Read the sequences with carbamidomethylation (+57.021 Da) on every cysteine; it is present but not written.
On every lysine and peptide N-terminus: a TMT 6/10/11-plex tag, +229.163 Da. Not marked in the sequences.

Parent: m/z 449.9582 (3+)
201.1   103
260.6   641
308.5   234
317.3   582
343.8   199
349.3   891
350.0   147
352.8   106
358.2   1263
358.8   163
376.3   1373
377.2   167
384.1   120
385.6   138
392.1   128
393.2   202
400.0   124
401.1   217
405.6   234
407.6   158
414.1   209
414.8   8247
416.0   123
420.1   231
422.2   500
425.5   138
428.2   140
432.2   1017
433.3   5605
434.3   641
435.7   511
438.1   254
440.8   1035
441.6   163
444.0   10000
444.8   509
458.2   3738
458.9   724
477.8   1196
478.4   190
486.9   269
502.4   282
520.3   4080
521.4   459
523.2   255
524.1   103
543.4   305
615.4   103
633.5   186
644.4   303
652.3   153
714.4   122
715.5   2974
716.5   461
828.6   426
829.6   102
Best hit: SLLTALSGK [confident]
Molecular formula: C55[13C]8H112N12[15N]2O17
Calculated mass: 1346.8539 Da
Explained intensity: 82%
Bonds covered: 6 of 8
Protein match: Condensin complex subunit 2 (NCAPH, Q15003)
Cleavage: one end was not made by the enzyme
Stretches of unproven order: S1-L3
Labelled peaks:
201.1   103 = ?
260.6   641 = y3^2+
308.5   234 = ?
317.3   582 = ?
343.8   199 = ?
349.3   891 = b5-H2O^2+
350.0   147 = ?
352.8   106 = ?
358.2   1263 = b5^2+
358.8   163 = ?
376.3   1373 = y1
377.2   167 = y1 isotope
384.1   120 = ?
385.6   138 = ?
392.1   128 = ?
393.2   202 = ?
400.0   124 = ?
401.1   217 = ?
405.6   234 = ?
407.6   158 = ?
414.1   209 = ?
414.8   8247 = b6^2+
416.0   123 = ?
420.1   231 = ?
422.2   500 = ?
425.5   138 = ?
428.2   140 = ?
432.2   1017 = ?
433.3   5605 = y2
434.3   641 = y2 isotope
435.7   511 = ?
438.1   254 = ?
440.8   1035 = ?
441.6   163 = ?
444.0   10000 = prec-H2O^3+
444.8   509 = ?
458.2   3738 = b7^2+
458.9   724 = ?
477.8   1196 = b8-H2O^2+
478.4   190 = ?
486.9   269 = b8^2+
502.4   282 = y3-H2O
520.3   4080 = y3
521.4   459 = y3 isotope
523.2   255 = ?
524.1   103 = ?
543.4   305 = b3
615.4   103 = ?
633.5   186 = y4
644.4   303 = b4
652.3   153 = ?
714.4   122 = ?
715.5   2974 = b5
716.5   461 = b5 isotope
828.6   426 = b6
829.6   102 = b6 isotope

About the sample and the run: Sample source (organism): Homo sapiens. Digested with trypsin. For these measurements the instrument was Orbitrap Fusion Lumos and fragmentation was done by CID. Low-resolution MS/MS; allow 0.5 m/z on fragment masses.